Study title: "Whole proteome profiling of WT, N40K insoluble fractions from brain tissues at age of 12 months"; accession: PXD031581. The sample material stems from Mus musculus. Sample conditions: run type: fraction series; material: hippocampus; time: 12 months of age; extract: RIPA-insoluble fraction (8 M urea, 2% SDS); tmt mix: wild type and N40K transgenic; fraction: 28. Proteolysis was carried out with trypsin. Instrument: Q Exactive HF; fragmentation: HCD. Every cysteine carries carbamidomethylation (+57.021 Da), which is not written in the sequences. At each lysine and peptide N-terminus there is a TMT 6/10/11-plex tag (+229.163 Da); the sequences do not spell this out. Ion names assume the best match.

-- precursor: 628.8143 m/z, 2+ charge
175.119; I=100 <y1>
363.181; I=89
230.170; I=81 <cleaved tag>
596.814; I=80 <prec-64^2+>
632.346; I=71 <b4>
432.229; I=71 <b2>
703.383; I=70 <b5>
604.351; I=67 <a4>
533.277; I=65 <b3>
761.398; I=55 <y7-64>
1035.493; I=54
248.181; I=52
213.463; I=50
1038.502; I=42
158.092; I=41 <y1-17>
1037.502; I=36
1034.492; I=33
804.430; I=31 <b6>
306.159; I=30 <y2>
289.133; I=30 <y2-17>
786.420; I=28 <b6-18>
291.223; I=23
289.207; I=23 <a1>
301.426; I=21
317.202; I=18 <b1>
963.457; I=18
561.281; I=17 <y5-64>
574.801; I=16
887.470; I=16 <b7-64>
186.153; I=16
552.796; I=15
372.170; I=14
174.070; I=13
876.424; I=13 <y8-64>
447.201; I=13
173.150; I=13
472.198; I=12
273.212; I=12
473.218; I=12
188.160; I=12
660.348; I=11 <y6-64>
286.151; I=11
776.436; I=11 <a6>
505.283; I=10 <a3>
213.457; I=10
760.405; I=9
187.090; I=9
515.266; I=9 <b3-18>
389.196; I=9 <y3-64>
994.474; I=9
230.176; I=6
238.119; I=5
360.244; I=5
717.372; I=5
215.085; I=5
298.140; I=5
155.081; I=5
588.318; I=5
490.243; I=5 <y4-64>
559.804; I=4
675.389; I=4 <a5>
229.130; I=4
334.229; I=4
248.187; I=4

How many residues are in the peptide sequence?
Its length is 9 residues.

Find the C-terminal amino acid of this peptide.
Arginine (R)

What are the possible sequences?
SDTVATM[Oxidation]MR
Probability: 98%
Runners-up: nothing close

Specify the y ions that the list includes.
y1 and y2.

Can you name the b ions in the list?
b1, b2, b3, b4, b5 and b6.

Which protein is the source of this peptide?
SH3 and multiple ankyrin repeat domains protein 2 (Shank2, Q80Z38), residues 564 to 572.

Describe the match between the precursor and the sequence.
Since the calculated m/z is 628.8125, the error works out to +2.9 ppm.